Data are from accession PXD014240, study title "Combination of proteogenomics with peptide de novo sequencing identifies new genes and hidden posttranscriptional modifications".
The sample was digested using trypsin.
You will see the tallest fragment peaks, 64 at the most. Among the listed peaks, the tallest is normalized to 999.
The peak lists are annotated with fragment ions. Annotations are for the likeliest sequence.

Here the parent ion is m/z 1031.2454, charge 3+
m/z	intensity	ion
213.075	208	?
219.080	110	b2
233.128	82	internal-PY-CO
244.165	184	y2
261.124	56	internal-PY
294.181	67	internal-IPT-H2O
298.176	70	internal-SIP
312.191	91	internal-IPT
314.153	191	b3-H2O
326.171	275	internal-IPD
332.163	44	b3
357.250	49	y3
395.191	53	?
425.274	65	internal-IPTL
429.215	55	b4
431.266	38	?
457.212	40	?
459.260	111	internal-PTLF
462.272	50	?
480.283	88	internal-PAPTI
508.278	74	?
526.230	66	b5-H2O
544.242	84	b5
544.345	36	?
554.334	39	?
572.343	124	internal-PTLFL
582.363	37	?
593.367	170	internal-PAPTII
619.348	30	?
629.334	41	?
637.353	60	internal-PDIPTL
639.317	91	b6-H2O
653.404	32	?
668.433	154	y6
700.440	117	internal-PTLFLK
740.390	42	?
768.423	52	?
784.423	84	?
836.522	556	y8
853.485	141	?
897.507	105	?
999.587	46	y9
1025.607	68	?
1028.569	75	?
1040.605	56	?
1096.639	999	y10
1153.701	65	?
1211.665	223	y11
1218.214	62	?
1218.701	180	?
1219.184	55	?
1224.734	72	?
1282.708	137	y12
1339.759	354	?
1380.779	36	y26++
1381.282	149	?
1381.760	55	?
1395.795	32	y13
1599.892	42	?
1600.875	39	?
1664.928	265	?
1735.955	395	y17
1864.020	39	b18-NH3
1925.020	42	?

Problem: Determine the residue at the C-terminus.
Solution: Lysine, K.

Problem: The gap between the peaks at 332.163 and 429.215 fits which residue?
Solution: The spacing of 97.052 matches proline (P), whose residue mass is 97.053.

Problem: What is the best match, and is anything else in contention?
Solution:
- MSIPDIPTLFLKPATALADPYPAPTIIPK	very high, 99%

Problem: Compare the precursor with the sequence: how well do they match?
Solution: Theory gives m/z 1031.2432; the error is then +2.1 ppm.